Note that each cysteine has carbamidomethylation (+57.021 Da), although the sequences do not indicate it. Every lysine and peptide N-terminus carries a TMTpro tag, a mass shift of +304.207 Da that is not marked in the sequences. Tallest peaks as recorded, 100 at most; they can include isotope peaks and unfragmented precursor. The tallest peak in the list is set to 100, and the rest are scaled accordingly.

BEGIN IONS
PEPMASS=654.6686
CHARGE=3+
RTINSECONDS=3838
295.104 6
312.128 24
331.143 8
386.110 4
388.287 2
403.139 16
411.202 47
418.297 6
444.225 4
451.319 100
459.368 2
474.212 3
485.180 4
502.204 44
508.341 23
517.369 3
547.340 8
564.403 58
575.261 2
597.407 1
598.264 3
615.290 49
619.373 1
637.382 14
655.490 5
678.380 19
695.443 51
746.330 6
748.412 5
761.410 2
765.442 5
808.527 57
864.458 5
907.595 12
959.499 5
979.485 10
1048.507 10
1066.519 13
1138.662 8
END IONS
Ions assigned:
y1: 451.319
y2: 508.341
y3: 637.382
y4: 765.442
b1: 418.297
b2: 547.340
b3: 678.380
b4: 864.458
b5: 979.485
b6: 1066.519
y3-18: 619.373
y4-17: 748.412
b6-18: 1048.507
Top hit: IEMWDSMQEGK (confidence 0.99)
Chemical formula: C73[13C]14H138N16[15N]4O26S2
Calculated mass: 1960.9884 Da
Precursor mass error: -2.2 ppm
Share of listed intensity explained: 34%
Protein's organism: Homo sapiens

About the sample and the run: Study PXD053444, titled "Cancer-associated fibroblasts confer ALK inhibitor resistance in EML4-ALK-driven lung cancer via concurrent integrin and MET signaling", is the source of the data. Species sampled: Homo sapiens. Urea lysis, reduction/alkylation, Lys-C digestion, TMTpro 16-plex labelling, pooling, high-pH reversed-phase fractionation into 24 concatenated fractions; nanoLC C18 120-min gradient, Q Exactive HF-X, top-20 DDA. Experimental condition: run type: fraction series; extract: whole proteome (no phospho-enrichment); tmt channels: vehicle (DMSO) or ALK inhibitor (AL1), monoculture or coculture with fibroblasts, 4 replicates each; fraction: 15.